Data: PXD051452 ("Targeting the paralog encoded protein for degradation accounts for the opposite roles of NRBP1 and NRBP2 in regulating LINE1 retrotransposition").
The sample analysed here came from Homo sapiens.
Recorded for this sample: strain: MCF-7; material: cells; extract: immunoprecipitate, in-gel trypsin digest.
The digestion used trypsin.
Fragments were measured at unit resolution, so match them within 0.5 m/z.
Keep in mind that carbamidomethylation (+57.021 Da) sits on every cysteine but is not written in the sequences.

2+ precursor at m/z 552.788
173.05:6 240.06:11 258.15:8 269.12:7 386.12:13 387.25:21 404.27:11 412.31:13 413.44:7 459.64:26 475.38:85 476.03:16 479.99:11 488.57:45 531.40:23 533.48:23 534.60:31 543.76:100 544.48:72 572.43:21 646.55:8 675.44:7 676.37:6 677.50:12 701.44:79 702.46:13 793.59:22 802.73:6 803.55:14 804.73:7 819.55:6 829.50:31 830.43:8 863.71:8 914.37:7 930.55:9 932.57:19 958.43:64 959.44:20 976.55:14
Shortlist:
- [+26.0157]-ERFIEQEK (confidence 0.35)
Marked peaks:
258.15 y2-H2O or y4-H2O^2+
387.25 y3-NH3
404.27 y3
475.38 y7^2+
479.99 b7^2+
533.48 y4
543.76 precursor-H2O^2+
572.43 b4
646.55 y5
701.44 b5
702.46 b5 M+1
793.59 y6
829.50 b6
830.43 b6 M+1
930.55 a7
932.57 y7-NH3
958.43 b7
959.44 b7 M+1